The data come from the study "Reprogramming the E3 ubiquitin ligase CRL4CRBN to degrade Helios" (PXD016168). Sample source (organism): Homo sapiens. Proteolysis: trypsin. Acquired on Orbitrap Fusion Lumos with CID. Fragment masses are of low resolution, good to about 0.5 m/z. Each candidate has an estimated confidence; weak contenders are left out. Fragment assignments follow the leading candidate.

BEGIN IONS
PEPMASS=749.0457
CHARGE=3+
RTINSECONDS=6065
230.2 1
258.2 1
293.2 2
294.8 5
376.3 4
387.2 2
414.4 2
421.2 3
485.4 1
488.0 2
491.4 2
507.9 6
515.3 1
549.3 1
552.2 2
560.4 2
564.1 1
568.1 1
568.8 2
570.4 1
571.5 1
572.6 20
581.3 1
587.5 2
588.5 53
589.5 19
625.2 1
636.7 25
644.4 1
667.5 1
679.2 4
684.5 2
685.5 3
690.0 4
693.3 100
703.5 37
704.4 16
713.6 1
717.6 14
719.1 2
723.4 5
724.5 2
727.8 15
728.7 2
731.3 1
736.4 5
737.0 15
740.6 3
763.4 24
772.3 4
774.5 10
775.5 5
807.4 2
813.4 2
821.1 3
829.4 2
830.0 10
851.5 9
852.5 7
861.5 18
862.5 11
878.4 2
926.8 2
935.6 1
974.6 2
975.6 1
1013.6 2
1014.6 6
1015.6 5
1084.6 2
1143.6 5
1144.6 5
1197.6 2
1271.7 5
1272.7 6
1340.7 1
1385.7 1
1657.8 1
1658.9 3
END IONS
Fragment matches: y1 +K[+229.1629] 376.3, y2 +D 491.4, y3 +P 588.5, y3^2 294.8, y4 +D 703.5, y5 +A 774.5, y6 +S 861.5, y7 +I 974.6, b3 +[+229.1629]-MQA 560.4, b4 +Y 723.4, b5 +Q 851.5, b6 +Y 1014.6, b7 +E 1143.6, b7^2 572.6, b8 +Q 1271.7, b8^2 636.7, b9^2 +I 693.3, b10^2 +S 736.4, b12 +AD 1657.8, y4-H2O 685.5, y8-H2O 1084.6, b10-H2O^2 727.8, b11-H2O^2 or b11-NH3^2 763.4, y3 M+1 589.5, y4 M+1 704.4, b4 M+1 724.5, y5 M+1 775.5, y6 M+1 862.5
Best match: [+229.1629]-MQAYQYEQISADPDK[+229.1629] (confidence 99%)
Mods: a TMT 6/10/11-plex tag on the N-terminus and a TMT 6/10/11-plex tag on K15
Formula: C93[13C]8H155N21[15N]2O32S
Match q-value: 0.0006
From protein: Transcription elongation factor SPT6 (SUPT6H, Q7KZ85)
Residues: 420-434
Organism: Homo sapiens